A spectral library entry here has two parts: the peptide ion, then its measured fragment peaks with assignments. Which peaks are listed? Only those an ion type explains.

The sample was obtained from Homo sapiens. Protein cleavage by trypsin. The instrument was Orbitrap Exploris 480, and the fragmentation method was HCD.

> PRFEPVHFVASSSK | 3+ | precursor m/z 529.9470
120.0806 43 immonium F
129.1020 100 y1-H2O
129.1139 6 immonium R
130.0859 22 y1-NH3
147.1126 29 y1
314.1656 8 b5^2
408.2061 7 y4
431.7202 9 y8^2
432.2290 37 b7^2
479.2451 11 y5
505.7619 11 b8^2
555.2975 10 b9^2
578.3079 9 y6
698.3952 20 a6
725.3813 16 y7
726.3909 39 b6
Certainty: confident